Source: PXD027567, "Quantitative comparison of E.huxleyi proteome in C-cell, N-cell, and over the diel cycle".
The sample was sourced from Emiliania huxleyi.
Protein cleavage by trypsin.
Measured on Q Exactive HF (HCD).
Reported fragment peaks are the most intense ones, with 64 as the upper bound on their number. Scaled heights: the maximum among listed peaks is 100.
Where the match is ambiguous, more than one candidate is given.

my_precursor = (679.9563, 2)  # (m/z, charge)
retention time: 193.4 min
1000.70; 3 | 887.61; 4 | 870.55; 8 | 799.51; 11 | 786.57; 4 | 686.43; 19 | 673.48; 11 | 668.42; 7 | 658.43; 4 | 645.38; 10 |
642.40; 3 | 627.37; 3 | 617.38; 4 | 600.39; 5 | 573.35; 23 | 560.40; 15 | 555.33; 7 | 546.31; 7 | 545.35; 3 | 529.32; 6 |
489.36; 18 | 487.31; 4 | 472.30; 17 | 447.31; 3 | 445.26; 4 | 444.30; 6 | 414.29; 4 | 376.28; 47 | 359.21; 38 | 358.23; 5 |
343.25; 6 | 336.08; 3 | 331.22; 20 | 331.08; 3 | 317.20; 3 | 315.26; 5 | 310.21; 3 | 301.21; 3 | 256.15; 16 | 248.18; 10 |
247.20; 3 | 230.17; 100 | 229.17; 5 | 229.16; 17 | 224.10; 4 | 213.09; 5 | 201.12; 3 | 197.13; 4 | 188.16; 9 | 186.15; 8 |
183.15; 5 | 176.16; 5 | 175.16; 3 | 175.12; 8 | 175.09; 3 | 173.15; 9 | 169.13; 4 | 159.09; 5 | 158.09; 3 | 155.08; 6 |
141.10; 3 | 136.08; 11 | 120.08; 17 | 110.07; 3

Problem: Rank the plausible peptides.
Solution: (tmt)-ELTLLALK(tmt), probability 99%

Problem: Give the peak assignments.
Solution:
376.28,y1
489.36,y2
560.40,y3
673.48,y4
786.57,y5
887.61,y6
1000.70,y7
359.21,b1
472.30,b2
573.35,b3
686.43,b4
799.51,b5
870.55,b6
555.33,b3-H2O
668.42,b4-H2O
331.22,a1
545.35,a3
658.43,a4
230.17,cleaved tag

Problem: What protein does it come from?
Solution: ubiquitinyl hydrolase 1 (EHUX00137_LOCUS5321, A0A6V2MAN2), residues 593 to 600 (other genes whose proteins hold it: 4).

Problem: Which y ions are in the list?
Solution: y1, y2, y3, y4, y5, y6 and y7.

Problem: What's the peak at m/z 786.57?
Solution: The peak at m/z 786.57 is assigned to y5, which represents the last 5 residues (LLALK), charge 1+.

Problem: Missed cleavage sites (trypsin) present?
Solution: None.